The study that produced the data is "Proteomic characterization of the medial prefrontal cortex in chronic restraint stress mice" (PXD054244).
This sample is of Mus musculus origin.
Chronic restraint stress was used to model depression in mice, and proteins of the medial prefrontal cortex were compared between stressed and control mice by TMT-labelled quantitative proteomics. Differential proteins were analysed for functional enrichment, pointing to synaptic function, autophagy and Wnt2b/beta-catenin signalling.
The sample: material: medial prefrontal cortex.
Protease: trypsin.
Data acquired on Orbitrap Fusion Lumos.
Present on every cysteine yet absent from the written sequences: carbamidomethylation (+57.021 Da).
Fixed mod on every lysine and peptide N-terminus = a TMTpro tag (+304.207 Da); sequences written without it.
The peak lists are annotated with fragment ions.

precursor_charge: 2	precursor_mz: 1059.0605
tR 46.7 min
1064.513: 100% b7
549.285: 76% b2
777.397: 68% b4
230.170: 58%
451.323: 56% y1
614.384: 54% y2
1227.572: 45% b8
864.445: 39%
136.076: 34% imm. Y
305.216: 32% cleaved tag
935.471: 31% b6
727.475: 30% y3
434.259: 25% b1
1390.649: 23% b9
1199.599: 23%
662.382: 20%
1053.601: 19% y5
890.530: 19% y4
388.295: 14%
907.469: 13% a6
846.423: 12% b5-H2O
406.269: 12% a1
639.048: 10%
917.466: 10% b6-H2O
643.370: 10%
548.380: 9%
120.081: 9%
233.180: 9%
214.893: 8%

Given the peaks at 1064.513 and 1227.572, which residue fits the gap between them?
The spacing of 163.059 matches tyrosine (Y), whose residue mass is 163.063.

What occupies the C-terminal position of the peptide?
It is lysine (K).

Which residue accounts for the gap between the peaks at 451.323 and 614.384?
The peaks are 163.061 apart, matching tyrosine (Y) with residue mass 163.063.

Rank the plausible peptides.
EDLDSAEYYLYK
Chance of being right: 90%

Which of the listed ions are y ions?
y1, y2, y3, y4 and y5.

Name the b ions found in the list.
b1, b2, b4, b6, b7, b8 and b9.